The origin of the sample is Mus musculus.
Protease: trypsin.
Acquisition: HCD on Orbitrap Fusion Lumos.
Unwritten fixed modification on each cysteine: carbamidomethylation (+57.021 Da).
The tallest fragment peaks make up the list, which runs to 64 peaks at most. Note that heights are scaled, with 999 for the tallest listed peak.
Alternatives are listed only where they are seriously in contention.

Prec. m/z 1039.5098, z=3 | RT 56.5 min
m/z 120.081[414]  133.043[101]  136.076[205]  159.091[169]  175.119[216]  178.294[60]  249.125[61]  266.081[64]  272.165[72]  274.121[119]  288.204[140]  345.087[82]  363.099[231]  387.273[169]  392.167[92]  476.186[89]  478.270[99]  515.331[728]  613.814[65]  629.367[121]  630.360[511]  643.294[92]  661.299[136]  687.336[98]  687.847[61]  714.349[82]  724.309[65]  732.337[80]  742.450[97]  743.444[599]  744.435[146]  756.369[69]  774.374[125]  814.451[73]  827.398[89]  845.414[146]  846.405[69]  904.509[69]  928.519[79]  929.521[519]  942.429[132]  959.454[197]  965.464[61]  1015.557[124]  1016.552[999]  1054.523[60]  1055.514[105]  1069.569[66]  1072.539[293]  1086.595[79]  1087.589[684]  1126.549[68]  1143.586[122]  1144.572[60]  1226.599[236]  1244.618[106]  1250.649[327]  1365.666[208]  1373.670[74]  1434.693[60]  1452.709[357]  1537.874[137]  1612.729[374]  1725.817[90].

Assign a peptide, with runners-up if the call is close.
- LGTMEELANLATFLCSDYASWIN[Deamidated]GAVIR - 0.99

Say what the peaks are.
175.12 y1
288.20 y2
387.27 y3
515.33 y5
630.36 y6
743.44 y7
929.52 y8
1016.55 y9
1087.59 y10
1250.65 y11
1365.67 y12
1452.71 y13
1612.73 y14
1725.82 y15
272.17 b3
774.37 b7
845.41 b8
959.45 b9
1072.54 b10
1143.59 b11
1244.62 b12
1069.57 y10-H2O
1434.69 y13-H2O
756.37 b7-H2O
827.40 b8-H2O
942.43 b9-NH3
1054.52 b10-H2O
1055.51 b10-NH3
1126.55 b11-NH3
1226.60 b12-H2O
1373.67 b13-H2O
249.13 TF internal
274.12 LC internal
345.09 CSD-H2O internal
363.10 CSD internal
120.08 F immonium
133.04 C(cam) immonium
136.08 Y immonium
159.09 W immonium